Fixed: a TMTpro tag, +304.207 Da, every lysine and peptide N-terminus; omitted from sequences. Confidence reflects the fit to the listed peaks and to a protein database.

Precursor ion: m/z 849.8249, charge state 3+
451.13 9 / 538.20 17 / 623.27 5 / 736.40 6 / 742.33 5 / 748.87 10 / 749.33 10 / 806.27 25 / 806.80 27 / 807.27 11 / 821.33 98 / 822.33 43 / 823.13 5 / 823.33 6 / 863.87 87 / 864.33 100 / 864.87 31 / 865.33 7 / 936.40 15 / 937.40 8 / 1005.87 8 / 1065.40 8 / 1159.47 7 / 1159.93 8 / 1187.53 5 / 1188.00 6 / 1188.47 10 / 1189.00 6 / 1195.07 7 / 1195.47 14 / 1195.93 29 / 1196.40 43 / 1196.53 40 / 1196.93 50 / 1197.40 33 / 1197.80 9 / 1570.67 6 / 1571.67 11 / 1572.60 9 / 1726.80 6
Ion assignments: 451.13 is y1, 538.20 is y2, 623.27 is b3, 736.40 is b4, 742.33 is y8 2+, 749.33 is b8 2+, 806.80 is b9 2+, 821.33 is y5, 822.33 is y5 isotope, 863.87 is b10 2+, 864.33 is b5, 936.40 is y6, 937.40 is y6 isotope, 1005.87 is b13 2+, 1065.40 is y14 2+, 1726.80 is b10
Sequences that fit:
1. NGFIQSLKDDPSVSK: confident
Mass error: +0.1 ppm | Matched intensity: 54% | Bond coverage: 10 of 14 | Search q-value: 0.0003 | Measured neutral mass: 2546.453 Da

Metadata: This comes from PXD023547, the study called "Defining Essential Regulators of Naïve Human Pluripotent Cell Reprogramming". The sample was taken from Homo sapiens. Sample conditions: material: pluripotent stem cell chromatin; extract: anti-PCGF3+5 chromatin immunoprecipitation (RIME). Proteolytic enzyme: trypsin. How were the spectra acquired? On Orbitrap Fusion Lumos, using CID. Fragments were measured at unit resolution, so match them within 0.5 m/z.